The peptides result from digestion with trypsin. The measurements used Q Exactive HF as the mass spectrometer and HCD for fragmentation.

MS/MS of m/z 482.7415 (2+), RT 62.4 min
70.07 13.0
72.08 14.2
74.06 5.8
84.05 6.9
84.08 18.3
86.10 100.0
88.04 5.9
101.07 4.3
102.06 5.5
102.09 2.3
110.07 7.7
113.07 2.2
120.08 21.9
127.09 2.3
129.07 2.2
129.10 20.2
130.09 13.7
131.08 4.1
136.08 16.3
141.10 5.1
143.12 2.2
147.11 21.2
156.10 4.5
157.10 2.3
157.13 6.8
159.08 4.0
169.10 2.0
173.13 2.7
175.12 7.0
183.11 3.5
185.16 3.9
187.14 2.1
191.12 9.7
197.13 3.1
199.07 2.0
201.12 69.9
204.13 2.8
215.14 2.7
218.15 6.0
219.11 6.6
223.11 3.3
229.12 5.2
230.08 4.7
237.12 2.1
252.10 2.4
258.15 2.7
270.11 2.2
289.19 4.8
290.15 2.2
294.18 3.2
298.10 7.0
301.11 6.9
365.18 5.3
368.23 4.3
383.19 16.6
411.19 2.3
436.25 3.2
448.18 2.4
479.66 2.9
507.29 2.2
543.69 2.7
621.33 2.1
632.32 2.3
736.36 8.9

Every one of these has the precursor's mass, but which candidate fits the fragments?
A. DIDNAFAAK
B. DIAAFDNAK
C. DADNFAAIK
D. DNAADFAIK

A

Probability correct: 99%
Fragment matches: {"y1": 147.11, "y2": 218.15, "y3": 289.19, "y4": 436.25, "y5": 507.29, "y6": 621.33, "y7": 736.36, "b2": 229.12, "y1-H2O": 129.10, "y1-NH3": 130.09, "a1": 88.04, "a2": 201.12, "int. AF-CO": 191.12, "int. AF": 219.11, "int. DN": 230.08, "int. AFA": 290.15, "int. DNA": 301.11, "int. DNAF": 448.18, "immonium K-NH3": 84.08, "immonium L/I": 86.10, "immonium F": 120.08}